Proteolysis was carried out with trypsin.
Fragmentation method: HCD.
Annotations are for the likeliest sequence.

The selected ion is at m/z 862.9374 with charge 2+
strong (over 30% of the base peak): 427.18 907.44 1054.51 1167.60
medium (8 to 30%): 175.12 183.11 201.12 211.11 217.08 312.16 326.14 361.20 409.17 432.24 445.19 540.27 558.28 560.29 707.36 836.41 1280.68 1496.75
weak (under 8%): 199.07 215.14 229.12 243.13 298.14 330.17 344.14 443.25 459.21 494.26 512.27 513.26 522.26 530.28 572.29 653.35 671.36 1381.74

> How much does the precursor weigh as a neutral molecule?
1723.860 Da. Working: subtract the proton mass 1.00728 from the m/z, then multiply by 2.

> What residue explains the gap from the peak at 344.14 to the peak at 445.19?
The gap equals 101.05 and corresponds to threonine (T), which has a residue mass of 101.05.

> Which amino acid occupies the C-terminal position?
Arginine [R].

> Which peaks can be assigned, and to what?
175.12  y1
361.20  y2
432.24  y3
560.29  y4
707.36  y5
836.41  y6
907.44  y7
1054.51  y8
1167.60  y9
1280.68  y10
1381.74  y11
1496.75  y12
229.12  b2
344.14  b3
445.19  b4
558.28  b5
671.36  b6
211.11  b2-H2O
326.14  b3-H2O
427.18  b4-H2O
540.27  b5-H2O
653.35  b6-H2O
201.12  a2
530.28  a5
199.07  internal-DT-H2O
215.14  internal-TI
217.08  internal-DT
312.16  internal-DTI-H2O
330.17  internal-DTI
443.25  internal-DTIL

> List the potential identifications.
EVDTILFAEFQAWR (prob. 0.99)

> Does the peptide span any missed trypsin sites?
No missed sites.

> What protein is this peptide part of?
Guanine nucleotide exchange factor for Rab-3A (RAB3IL1, Q8TBN0), residues 219 to 232.

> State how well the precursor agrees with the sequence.
The error is +1.9 ppm, given a calculated m/z of 862.9358.